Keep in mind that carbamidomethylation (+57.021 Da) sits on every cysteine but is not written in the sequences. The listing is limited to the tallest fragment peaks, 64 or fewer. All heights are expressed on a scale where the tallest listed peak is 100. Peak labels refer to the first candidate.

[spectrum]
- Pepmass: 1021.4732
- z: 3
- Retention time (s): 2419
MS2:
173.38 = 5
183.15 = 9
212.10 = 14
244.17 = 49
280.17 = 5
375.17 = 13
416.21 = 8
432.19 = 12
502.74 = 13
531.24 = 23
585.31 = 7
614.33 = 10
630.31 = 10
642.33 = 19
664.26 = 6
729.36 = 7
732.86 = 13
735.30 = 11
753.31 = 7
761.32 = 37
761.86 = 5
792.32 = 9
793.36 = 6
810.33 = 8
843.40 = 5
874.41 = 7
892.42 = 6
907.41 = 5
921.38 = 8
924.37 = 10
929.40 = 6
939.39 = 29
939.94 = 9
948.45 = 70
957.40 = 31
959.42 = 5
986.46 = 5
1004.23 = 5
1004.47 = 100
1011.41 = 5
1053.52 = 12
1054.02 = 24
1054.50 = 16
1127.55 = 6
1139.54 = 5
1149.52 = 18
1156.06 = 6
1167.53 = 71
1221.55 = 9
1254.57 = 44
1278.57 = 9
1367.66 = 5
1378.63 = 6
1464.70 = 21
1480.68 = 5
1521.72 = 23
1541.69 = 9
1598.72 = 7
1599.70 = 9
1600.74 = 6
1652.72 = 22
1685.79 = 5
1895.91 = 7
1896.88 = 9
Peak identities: 244.17 y2; 416.21 y4; 531.24 y5; 630.31 y6; 907.41 y8; 1004.47 y9; 502.74 y9(2+); 1254.57 y11; 1367.66 y12; 1464.70 y13; 732.86 y13(2+); 1521.72 y14; 948.45 y17(2+); 1053.52 y19(2+); 753.31 b8; 810.33 b9; 957.40 b10; 1167.53 b12; 1378.63 b14; 1541.69 b15; 1598.72 b16; 986.46 y9-H2O; 939.94 y17-NH3(2+); 664.26 b7-H2O; 735.30 b8-H2O; 792.32 b9-H2O; 939.39 b10-H2O; 1149.52 b12-H2O; 929.40 a10; 1139.54 a12; 212.10 PN internal; 375.17 PNY internal; 432.19 PNYG internal; 585.31 PIPNY internal; 642.33 PIPNYG internal; 1054.02 y19(2+) isotope
Candidate sequences:
#1 TASSYDGAGFPIPNYGPISYPNYVN(deam)GDPK	0.99
Precursor mass error: -0.1 ppm; Share of listed intensity explained: 75%; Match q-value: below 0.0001; Species: Ferrimicrobium acidiphilum; Residues the ladder does not order: T1-A8, P11-I12, P13-N14, S19-Y20, N22-Y23, G26-D27, P28-K29

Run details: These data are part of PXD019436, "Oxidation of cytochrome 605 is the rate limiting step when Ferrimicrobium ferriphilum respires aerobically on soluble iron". The material is from Ferrimicrobium acidiphilum DSM 19497. Sample details: strain: DSM 19497; material: cells. Digested with trypsin. Measured on Orbitrap Fusion (HCD).